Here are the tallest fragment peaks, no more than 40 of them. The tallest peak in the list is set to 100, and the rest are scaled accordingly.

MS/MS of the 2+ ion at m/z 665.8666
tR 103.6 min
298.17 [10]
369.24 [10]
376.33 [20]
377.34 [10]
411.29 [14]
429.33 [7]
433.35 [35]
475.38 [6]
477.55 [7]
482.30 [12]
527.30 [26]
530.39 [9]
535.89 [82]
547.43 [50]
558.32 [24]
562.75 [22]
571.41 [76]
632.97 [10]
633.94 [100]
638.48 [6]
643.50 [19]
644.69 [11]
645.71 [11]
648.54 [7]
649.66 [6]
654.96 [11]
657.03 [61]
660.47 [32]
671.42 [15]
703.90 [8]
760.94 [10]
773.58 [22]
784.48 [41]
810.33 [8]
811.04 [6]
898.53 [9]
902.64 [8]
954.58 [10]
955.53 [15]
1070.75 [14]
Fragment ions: 376.33 -> y1 +K(tmt); 433.35 -> y2 +G; 547.43 -> y3 +N; 660.47 -> y4 +L; 773.58 -> y5 +I; 902.64 -> y6 +E; 1070.75 -> y8 +PA; 535.89 -> y8²⁺; 571.41 -> y9²⁺ +A; 429.33 -> b4; 558.32 -> b5 +E; 671.42 -> b6 +I; 784.48 -> b7 +L; 898.53 -> b8 +N; 955.53 -> b9 +G; 530.39 -> y3-NH3; 643.50 -> y4-NH3; 411.29 -> b4-H2O; 657.03 -> precursor-H2O²⁺
Candidate: (ac)-M(ox)APAEILNGK(tmt) (99%)
Modifications: acetylation on the N-terminus, oxidation on M1 and a TMT 6/10/11-plex tag on K10
Formula: C55[13C]4H100N13[15N]O18S
Explained intensity: 64%
Species: Homo sapiens

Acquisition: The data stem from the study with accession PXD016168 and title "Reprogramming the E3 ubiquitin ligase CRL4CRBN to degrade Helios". Organism: Homo sapiens. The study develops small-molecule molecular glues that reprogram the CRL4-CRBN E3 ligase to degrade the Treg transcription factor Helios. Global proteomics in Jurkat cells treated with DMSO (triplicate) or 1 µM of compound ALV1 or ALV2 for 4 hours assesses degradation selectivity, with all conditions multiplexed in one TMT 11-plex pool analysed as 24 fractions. Sample details: run type: fraction series; strain: Jurkat; material: cells; health: T-cell acute lymphoblastic leukemia cell line; time: 4 hours; tmt channels: vehicle (DMSO) x3, ALV1 1 µM, ALV2 1 µM; fraction: 18. The enzyme used for digestion was trypsin. Mass spectrometer Orbitrap Fusion Lumos, fragmentation CID. Expect fragment mass errors of up to 0.5 m/z.